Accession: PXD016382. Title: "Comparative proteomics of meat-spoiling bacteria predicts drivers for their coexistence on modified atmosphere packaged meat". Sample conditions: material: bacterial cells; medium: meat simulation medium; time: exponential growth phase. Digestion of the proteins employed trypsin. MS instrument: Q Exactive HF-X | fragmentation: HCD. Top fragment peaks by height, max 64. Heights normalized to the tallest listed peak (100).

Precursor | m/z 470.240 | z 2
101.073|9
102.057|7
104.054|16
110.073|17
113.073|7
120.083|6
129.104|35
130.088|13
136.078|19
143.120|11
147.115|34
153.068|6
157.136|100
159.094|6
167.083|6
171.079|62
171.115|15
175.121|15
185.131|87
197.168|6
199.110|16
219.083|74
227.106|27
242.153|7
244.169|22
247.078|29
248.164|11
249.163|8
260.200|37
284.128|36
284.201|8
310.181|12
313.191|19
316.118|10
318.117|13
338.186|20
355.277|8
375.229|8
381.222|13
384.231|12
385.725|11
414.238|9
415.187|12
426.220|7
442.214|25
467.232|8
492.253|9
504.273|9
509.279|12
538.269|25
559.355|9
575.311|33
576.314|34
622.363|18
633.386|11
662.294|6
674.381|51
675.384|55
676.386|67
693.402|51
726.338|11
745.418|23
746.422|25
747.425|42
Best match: DMAIQAYK
Est. probability: 0.98
Monoisotopic mass: 938.4532 Da
Explained intensity: 27%
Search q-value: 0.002
Neutral mass: 938.465 Da
Order taken from the database: D1-M2
Fragment matches: 147.12 [y(1)]; 310.18 [y(2)]; 381.22 [y(3)]; 509.28 [y(4)]; 622.36 [y(5)]; 693.40 [y(6)]; 247.08 [b(2)]; 318.12 [b(3)]; 129.10 [y(1)-H2O]; 130.09 [y(1)-NH3]; 492.25 [y(4)-NH3]; 219.08 [a(2)]; 313.19 [int AIQ]; 384.23 [int AIQA]; 101.07 [Q immonium]; 104.05 [M immonium]; 136.08 [Y immonium]